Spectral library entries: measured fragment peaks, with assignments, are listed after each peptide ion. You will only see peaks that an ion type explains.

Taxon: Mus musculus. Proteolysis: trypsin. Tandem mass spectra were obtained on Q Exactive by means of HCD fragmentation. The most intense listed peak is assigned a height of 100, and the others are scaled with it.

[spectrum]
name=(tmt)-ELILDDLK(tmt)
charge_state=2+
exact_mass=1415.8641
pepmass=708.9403
#M/Z;I(rel);Ion
199.18;2;int. LI-CO
227.18;3;int. LI
230.17;100;cleaved tag
331.22;37;a1+
344.15;1;int. LDD
359.21;94;b1+
376.28;43;y1+
444.30;20;a2+
457.23;1;int. ILDD
472.30;87;b2+
489.36;100;y2+
557.39;10;a3+
585.38;54;b3+
604.39;42;y3+
698.46;16;b4+
699.93;1;precursor-H2O++
719.41;18;y4+
813.49;31;b5+
832.50;21;y5+
928.52;41;b6+
945.58;10;y6+
1041.60;5;b7+
1058.66;8;y7+
Confidence: 0.99

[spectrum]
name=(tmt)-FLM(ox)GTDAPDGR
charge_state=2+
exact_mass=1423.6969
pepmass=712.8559
#M/Z;I(rel);Ion
112.09;5;immonium R-NH3
120.08;3;immonium F
157.11;3;y1-H2O+
158.09;12;y1-NH3+
175.12;16;y1+
213.09;4;int. PD
215.11;10;y2-NH3+
230.17;61;cleaved tag
232.14;100;y2+
270.11;2;int. PDG
330.14;4;y3-NH3+
347.17;2;y3+
349.24;33;a1+
377.24;30;b1+
427.19;5;y4-NH3+
444.22;4;y4+
462.33;8;a2+
490.32;16;b2+
498.23;2;y5-NH3+
515.26;45;y5+
573.36;9;b3-CH4SO+
630.29;3;y6+
630.38;3;b4-CH4SO+
680.86;19;precursor-CH4SO++
731.43;2;b5-CH4SO+
788.36;3;y8+
846.46;29;b6-CH4SO+
871.39;4;y9-CH4SO+
910.46;3;b6+
917.49;6;b7-CH4SO+
984.48;3;y10-CH4SO+
985.48;3;y10-CH4SO+ M+1
1129.58;5;b9-CH4SO+
Confidence: 0.99

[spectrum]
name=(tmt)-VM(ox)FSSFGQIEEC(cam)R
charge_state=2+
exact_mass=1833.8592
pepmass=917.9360
#M/Z;I(rel);Ion
112.09;3;immonium R-NH3
120.08;9;immonium F
133.04;1;immonium C(cam)
157.11;1;y1-H2O+
158.09;6;y1-NH3+
175.12;15;y1+
230.17;100;cleaved tag
301.24;36;a1+
318.12;6;y2-NH3+
329.24;27;b1+
335.15;25;y2+
412.28;13;b2-CH4SO+
446.18;2;y3-H2O+
464.19;10;y3+
476.27;3;b2+
559.34;3;b3-CH4SO+
646.38;4;b4-CH4SO+
706.32;1;y5+
733.41;5;b5-CH4SO+
797.41;1;b5+
817.36;1;y6-NH3+
880.48;3;b6-CH4SO+
885.94;27;precursor-CH4SO++
886.44;33;precursor-CH4SO++ M+1
891.40;5;y7+
937.50;1;b7-CH4SO+
1038.46;3;y8+
1065.56;7;b8-CH4SO+
1125.50;3;y9+
1178.64;1;b9-CH4SO+
1212.53;3;y10+
1213.53;4;y10+ M+1
1359.59;5;y11+
1442.63;11;y12-CH4SO+
Confidence: 0.99

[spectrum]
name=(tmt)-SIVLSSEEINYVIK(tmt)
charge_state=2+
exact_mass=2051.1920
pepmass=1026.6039
#M/Z;I(rel);Ion
102.06;3;immonium E
136.08;9;immonium Y
199.07;2;int. SE-H2O
217.08;1;int. SE
228.13;4;int. IN
230.17;100;cleaved tag
241.08;1;int. EE-H2O
250.12;3;int. NY-CO
259.09;3;int. EE
278.11;4;int. NY
289.21;20;a1+
317.20;82;b1+
328.11;1;int. SEE-H2O
346.12;3;int. SEE
359.25;3;y1-NH3+
376.28;87;y1+
377.18;4;int. NYV
391.20;1;int. INY
402.29;37;a2+
412.28;10;b2-H2O+
430.29;92;b2+
433.16;1;int. SSEE
489.36;55;y2+
501.36;18;a3+
529.35;92;b3+
588.43;25;y3+
614.44;5;a4+
642.44;50;b4+
701.48;3;a5+
711.46;6;b5-H2O+
729.47;19;b5+
751.49;13;y4+
788.51;2;a6+
798.49;7;b6-H2O+
816.50;5;b6+
848.51;2;y5-NH3+
865.53;18;y5+
917.55;3;a7+
927.53;6;b7-H2O+
945.54;13;b7+
978.62;7;y6+
1017.60;4;precursor-H2O++
1046.59;4;a8+
1056.58;2;b8-H2O+
1074.59;26;b8+
1107.66;3;y7+
1108.67;3;y7+ M+1
1159.68;1;a9+
1187.67;7;b9+
1236.70;1;y8+
1301.72;8;b10+
1323.74;5;y9+
1324.74;6;y9+ M+1
1410.77;8;y10+
1464.78;6;b11+
1523.84;4;y11+
1524.86;5;y11+ M+1
1563.84;3;b12+
Confidence: 0.99